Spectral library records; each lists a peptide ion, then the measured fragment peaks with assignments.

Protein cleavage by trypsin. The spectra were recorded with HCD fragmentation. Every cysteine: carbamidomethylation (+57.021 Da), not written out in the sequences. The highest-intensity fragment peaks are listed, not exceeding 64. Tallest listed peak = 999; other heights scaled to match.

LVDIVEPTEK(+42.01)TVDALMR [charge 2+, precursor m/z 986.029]
144.734	19	?
144.746	28	?
144.858	18	?
175.119	67	y1
185.165	142	a2
199.108	14	internal PT
201.123	119	internal TV
213.160	151	b2
215.103	17	internal VD
229.118	134	internal DI
289.132	18	y2-NH3
300.154	12	internal EK(+42.01)
300.191	14	a3
306.159	43	y2
310.139	17	?
310.176	15	b3-H2O
328.154	20	?
328.186	668	b3
342.202	56	internal IVE
383.191	13	?
396.250	13	?
412.207	13	?
413.275	168	a4
419.244	37	y3
427.254	97	internal VDIV
439.217	17	?
441.270	209	b4
457.229	95	internal DIVE
490.280	256	y4
495.319	12	?
498.255	30	internal PTEK(+42.01)
512.344	45	a5
538.286	16	?
540.340	108	b5
542.318	24	?
552.303	12	?
556.299	71	?
570.314	81	?
581.294	21	?
599.305	12	internal PTEK(+42.01)T
605.306	70	y5
624.359	12	?
641.390	24	a6
651.838	101	y11 2+
669.381	121	b6
704.375	50	y6
716.361	26	y12 2+
805.424	91	y7
813.394	17	?
822.437	17	y14 2+
975.528	103	y8
977.022	14	parent-H2O 2+
1104.570	49	y9
1205.618	43	y10
1258.661	20	?
1284.657	32	y11-H2O
1285.669	41	y11-H2O isotope
1302.671	999	y11
1413.701	61	y12-H2O
1431.715	420	y12
1434.700	22	?
1530.781	217	y13
1643.862	13	y14
1758.897	32	y15
Estimated confidence: fairly confident